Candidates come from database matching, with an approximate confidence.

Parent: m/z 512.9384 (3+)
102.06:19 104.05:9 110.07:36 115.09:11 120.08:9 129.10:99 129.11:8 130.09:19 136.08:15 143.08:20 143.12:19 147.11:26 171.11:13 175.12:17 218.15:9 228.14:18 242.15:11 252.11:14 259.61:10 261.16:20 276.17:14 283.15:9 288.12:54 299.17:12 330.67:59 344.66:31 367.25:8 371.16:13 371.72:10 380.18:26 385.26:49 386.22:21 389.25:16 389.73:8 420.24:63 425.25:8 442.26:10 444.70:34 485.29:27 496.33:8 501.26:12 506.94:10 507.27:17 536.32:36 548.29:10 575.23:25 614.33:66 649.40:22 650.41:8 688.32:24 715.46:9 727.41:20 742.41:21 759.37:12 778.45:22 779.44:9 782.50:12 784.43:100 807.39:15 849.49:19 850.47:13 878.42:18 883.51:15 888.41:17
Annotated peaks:
147.11 → y1
261.16 → y2
389.25 → y3
536.32 → y4
649.40 → y5
778.45 → y6
389.73 → y6^2
849.49 → y7
252.11 → b2
259.61 → b4^2
575.23 → b5
288.12 → b5^2
688.32 → b6
344.66 → b6^2
759.37 → b7
380.18 → b7^2
888.41 → b8
444.70 → b8^2
129.10 → y1-H2O
130.09 → y1-NH3
371.16 → b3-H2O
242.15 → GLA internal
102.06 → E immonium
110.07 → H immonium
120.08 → F immonium
Sequence: HNHEGLAELFKNK, 0.99
Mass error: +5.8 ppm | Termini: one end was not made by the enzyme | Order not fixed by the main ion series: H1-N2, H3-E4

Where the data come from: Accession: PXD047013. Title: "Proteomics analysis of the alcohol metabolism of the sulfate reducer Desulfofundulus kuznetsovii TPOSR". The sample material stems from Desulfofundulus sp. TPOSR. Sample conditions: strain: TPOSR (DSM 110707); genome: GCF_011393055.1; material: cells; treatment: lactate (20 mM) as electron donor; time: mid-exponential phase. The peptides come from proteins digested with trypsin. Spectra from Orbitrap Exploris 480, fragmentation method HCD.